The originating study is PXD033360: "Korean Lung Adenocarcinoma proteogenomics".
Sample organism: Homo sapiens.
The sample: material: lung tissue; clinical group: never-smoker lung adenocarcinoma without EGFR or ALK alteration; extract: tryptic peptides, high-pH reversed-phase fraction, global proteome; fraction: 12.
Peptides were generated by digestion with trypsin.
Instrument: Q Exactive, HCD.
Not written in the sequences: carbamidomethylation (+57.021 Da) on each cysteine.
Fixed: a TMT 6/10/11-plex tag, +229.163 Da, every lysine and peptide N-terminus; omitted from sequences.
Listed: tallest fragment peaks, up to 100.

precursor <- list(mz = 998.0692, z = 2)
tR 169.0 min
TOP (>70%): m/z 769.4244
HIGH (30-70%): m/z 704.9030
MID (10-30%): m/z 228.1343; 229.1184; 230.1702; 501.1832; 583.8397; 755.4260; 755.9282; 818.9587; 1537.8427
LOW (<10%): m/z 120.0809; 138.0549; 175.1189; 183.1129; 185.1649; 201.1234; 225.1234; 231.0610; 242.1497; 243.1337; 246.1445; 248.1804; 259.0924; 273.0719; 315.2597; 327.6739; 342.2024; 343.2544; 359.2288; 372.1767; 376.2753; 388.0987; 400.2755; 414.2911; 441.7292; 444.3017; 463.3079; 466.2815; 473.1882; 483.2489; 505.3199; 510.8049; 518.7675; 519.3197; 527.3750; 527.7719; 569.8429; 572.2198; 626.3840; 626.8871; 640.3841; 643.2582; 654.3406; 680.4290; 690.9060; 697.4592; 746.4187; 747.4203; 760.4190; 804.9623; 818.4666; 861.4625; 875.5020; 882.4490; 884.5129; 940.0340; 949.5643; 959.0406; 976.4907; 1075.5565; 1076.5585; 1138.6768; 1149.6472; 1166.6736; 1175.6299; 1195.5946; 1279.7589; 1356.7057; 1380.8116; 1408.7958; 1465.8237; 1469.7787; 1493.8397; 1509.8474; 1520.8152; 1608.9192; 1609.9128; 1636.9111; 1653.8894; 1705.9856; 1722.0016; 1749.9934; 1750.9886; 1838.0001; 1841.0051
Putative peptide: LTPRPTAAELEEVLQV (very high, 99%)
Mods: only the fixed ones; Theoretical neutral mass: 1994.1251 Da; Cleavages seen: 10 of 15; Organism: Homo sapiens; Neutral mass: 1994.124 Da; Specificity: one end was not made by the enzyme; Residues whose order the peaks leave open: P3-R4, P5-A8, Q15-V16
Labelled peaks: 246.1445 = y2, 359.2288 = y3, 343.2544 = b1, 444.3017 = b2, 697.4592 = b4, 519.3197 = b8(2+), 1166.6736 = b9, 583.8397 = b9(2+), 1279.7589 = b10, 640.3841 = b10(2+), 1408.7958 = b11, 704.9030 = b11(2+), 1537.8427 = b12, 769.4244 = b12(2+), 1636.9111 = b13, 818.9587 = b13(2+), 1749.9934 = b14, 875.5020 = b14(2+), 228.1343 = y2-H2O, 229.1184 = y2-NH3, 342.2024 = y3-NH3, 680.4290 = b4-NH3, 949.5643 = b7-NH3, 510.8049 = b8-NH3(2+), 1149.6472 = b9-NH3, 1520.8152 = b12-NH3, 760.4190 = b12-H2O(2+), 315.2597 = a1, 1138.6768 = a9, 1380.8116 = a11, 1509.8474 = a12, 1608.9192 = a13, 1722.0016 = a14, 225.1234 = int. EL-H2O, 242.1497 = int. LQ, 243.1337 = int. EL, 259.0924 = int. EE, 372.1767 = int. ELE, 230.1702 = whole tag, 1609.9128 = a13 13C, 1750.9886 = b14 13C